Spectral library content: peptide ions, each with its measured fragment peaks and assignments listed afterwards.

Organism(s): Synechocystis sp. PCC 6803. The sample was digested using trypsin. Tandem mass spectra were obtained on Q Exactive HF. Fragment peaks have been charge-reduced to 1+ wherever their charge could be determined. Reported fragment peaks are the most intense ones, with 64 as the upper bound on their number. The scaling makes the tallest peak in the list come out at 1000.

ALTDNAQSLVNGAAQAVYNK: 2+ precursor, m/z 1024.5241
123.081,62
129.102,189 "y1-H2O"
130.086,48 "y1-NH3"
134.993,111
136.076,52 "imm Y"
147.113,152 "y1"
155.107,64
157.133,148 "a2"
177.999,39
185.128,197 "b2"
215.494,170
217.082,53 "internal TD"
226.118,65
244.129,66 "y2-NH3"
261.155,350 "y2"
286.176,79 "b3"
301.114,59 "internal DNA"
314.146,62 "internal NAQ"
331.124,112 "internal TDN"
389.181,46
401.203,53 "b4"
402.161,166 "internal TDNA"
407.192,54 "y3-NH3"
424.218,981 "y3"
470.224,87
480.208,40
497.235,83 "b5-H2O"
498.219,245 "b5-NH3"
513.193,70
515.245,133 "b5"
523.248,47
523.287,341 "y4"
530.220,48
541.260,94
551.246,88
568.272,118 "b6-H2O"
569.255,257 "b6-NH3"
586.282,317 "b6"
594.324,445 "y5"
595.282,66
612.309,65
697.313,136 "b7-NH3"
714.342,80 "b7"
722.383,244 "y6"
766.335,71
768.387,51
783.361,71 "b8-H2O"
784.348,69 "b8-NH3"
793.419,369 "y7"
801.374,43 "b8"
864.457,122 "y8"
879.422,48
896.445,45 "b9-H2O"
921.478,472 "y9"
995.508,92 "b10-H2O"
1013.523,60 "b10"
1018.495,89 "y10-NH3"
1035.521,1000 "y10"
1134.589,741 "y11"
1247.672,327 "y12"
1334.705,719 "y13"
1445.738,137 "y14-NH3"
1462.763,253 "y14"
1533.798,98 "y15"
Posterior probability: 99%

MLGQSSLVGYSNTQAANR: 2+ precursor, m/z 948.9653
100.204,18
104.053,43 "imm M"
105.034,18
105.070,31
107.049,20
107.086,21
109.065,64
121.101,22
123.050,20
123.080,185
125.060,26
131.562,19
139.075,23
147.457,19
152.262,22
175.119,39 "y1"
184.020,21
212.394,22
215.412,47
215.418,255
217.137,100 "a2"
225.831,19
245.132,112 "b2"
299.170,45 "internal LGQ"
301.817,62
308.975,20
319.180,40
331.989,22
345.762,20
360.199,26 "y3"
430.210,38 "b4"
443.640,19
447.842,21
477.853,20
484.256,23
491.692,22
504.878,23
517.242,62 "b5"
519.262,22
586.264,20 "b6-H2O"
609.819,20
661.606,24
717.358,30 "b7"
769.879,20
774.384,55 "y7"
801.961,22
858.598,20
861.416,203 "y8"
938.997,23
963.567,22
1024.478,133 "y9"
1030.426,24
1081.501,1000 "y10"
1163.551,24 "y11-NH3"
1180.570,375 "y11"
1293.653,92 "y12"
1380.683,139 "y13"
1467.711,83 "y14"
Posterior probability: 99%

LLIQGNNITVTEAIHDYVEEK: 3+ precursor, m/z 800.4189
101.071,48 "imm Q"
102.055,25 "imm E"
110.072,36 "imm H"
129.102,53 "y1-H2O"
130.086,36 "y1-NH3"
131.118,100
133.086,35
147.113,77 "y1"
172.071,40 "internal GN"
186.087,26 "internal QG"
199.180,895 "a2"
200.139,34
201.123,25 "internal TV"
213.860,194
225.123,53
227.175,1000 "b2"
229.093,25 "internal NN"
240.134,34
242.150,230 "internal IQ"
258.119,23
258.144,93 "y2-H2O"
276.155,134 "y2"
286.114,94 "internal GNN"
295.238,30
340.259,58 "b3"
354.176,24
355.233,65 "internal LIQ"
357.286,23
371.203,40
380.119,29
387.187,75 "y3-H2O"
397.146,105
399.198,50 "internal GNNI"
405.197,67 "y3"
414.172,26 "internal QGNN"
465.208,50
468.318,27 "b4"
482.235,67
500.245,35
504.267,38 "y4"
509.247,29
510.230,184
581.302,39
593.267,42
611.278,27
667.330,142 "y5"
692.336,39
782.356,99 "y6"
919.415,272 "y7"
929.435,32
1032.498,122 "y8"
1103.537,166 "y9"
1129.552,32
1232.576,110 "y10"
1333.625,432 "y11"
1432.692,191 "y12"
1533.740,469 "y13"
1599.781,90
1646.825,54 "y14"
1931.932,189 "y17"
2024.941,26
2041.965,150 "y18-H2O"
2059.975,48 "y18"
2173.077,30 "y19"
Posterior probability: 99%